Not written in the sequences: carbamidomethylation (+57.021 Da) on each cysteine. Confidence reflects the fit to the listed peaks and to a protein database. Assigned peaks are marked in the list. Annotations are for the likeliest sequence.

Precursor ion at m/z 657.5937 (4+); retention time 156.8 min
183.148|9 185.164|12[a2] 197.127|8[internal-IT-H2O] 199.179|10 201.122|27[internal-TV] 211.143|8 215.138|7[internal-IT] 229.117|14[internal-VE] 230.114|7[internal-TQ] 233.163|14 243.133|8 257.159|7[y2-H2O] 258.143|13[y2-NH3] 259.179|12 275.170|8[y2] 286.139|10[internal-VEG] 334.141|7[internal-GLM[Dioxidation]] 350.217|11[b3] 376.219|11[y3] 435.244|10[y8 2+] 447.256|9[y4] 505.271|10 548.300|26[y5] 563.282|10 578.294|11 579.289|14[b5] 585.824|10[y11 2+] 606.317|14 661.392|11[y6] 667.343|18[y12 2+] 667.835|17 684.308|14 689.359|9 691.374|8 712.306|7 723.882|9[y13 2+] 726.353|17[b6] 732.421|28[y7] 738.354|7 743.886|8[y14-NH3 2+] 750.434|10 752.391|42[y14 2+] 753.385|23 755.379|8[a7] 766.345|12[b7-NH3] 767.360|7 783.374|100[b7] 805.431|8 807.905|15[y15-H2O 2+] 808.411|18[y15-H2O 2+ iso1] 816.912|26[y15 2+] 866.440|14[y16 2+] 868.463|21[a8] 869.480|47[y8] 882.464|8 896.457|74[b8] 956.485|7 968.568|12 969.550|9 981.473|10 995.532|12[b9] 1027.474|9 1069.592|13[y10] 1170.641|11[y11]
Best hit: VIHDNFGIVEGLM[Dioxidation]TTVHAITATQK - 0.90
Formula: C115H187N31O37S | Monoisotopic mass: 2626.3425 Da | Precursor error: +1.2 ppm | Matched intensity: 73% | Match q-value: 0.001 | Order not fixed by the main ion series: V1-H3, D4-N5, T15-V16, Q23-K24

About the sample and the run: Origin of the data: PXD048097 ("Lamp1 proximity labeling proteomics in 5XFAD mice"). The sample was prepared from Mus musculus. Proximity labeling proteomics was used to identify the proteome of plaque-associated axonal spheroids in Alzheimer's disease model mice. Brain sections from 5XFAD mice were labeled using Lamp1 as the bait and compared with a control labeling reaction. Sample details: treatment: proximity labeling with Lamp1 bait. Proteolysis was carried out with trypsin. Acquired on Q Exactive with HCD.